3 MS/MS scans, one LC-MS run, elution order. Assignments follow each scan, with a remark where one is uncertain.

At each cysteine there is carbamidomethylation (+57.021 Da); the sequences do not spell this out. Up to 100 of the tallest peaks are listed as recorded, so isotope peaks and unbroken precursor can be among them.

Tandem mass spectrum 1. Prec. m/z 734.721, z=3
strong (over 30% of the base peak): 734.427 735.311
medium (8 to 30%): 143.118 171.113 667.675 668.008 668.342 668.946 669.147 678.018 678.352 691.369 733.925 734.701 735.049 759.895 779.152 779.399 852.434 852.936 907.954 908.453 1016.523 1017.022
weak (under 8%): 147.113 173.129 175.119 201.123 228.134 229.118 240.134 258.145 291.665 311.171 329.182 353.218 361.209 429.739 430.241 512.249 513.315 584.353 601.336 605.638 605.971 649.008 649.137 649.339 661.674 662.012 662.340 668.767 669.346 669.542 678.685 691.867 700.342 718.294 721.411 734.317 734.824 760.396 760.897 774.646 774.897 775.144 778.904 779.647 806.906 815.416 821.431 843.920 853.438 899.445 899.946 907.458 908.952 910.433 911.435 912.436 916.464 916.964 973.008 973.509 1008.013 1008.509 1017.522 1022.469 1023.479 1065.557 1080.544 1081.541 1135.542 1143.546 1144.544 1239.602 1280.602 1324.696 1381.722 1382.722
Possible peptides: unidentified

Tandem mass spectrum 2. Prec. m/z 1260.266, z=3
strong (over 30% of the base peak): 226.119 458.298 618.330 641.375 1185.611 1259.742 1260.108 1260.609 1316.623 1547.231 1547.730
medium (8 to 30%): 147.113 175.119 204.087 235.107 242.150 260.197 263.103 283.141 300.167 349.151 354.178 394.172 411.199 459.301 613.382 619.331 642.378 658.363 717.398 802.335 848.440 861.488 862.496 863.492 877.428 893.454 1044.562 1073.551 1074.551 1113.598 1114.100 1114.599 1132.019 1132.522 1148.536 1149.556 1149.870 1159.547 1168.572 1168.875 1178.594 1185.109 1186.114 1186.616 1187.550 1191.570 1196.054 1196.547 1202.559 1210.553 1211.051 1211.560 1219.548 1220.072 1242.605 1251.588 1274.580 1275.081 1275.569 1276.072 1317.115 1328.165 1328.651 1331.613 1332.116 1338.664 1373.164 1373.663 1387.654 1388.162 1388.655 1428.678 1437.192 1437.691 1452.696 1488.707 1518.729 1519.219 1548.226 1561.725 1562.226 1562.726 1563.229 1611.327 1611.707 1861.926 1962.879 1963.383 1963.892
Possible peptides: unidentified

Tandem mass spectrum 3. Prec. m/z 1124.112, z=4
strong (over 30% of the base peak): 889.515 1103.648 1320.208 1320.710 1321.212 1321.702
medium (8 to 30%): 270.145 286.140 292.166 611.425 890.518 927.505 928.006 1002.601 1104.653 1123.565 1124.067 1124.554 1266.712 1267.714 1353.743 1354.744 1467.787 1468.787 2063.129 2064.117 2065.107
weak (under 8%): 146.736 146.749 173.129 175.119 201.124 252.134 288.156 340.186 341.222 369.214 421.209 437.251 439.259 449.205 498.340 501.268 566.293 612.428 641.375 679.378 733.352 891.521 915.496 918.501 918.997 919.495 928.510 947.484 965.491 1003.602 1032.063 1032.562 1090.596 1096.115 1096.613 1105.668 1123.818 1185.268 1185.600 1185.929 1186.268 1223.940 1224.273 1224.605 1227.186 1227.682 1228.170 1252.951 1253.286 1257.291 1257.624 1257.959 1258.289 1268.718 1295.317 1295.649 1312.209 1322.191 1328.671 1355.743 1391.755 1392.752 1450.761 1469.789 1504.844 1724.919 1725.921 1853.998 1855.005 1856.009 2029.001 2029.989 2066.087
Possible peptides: unknown

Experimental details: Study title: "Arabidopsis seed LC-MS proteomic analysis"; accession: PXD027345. The sample was sourced from Arabidopsis thaliana. The sample: strain: Columbia-0; material: germinating seeds; genotype: wild type; extract: total protein, chloroform/methanol precipitation, tryptic digest. The protease used was trypsin. The spectra come from Q Exactive HF, and fragmentation was by HCD.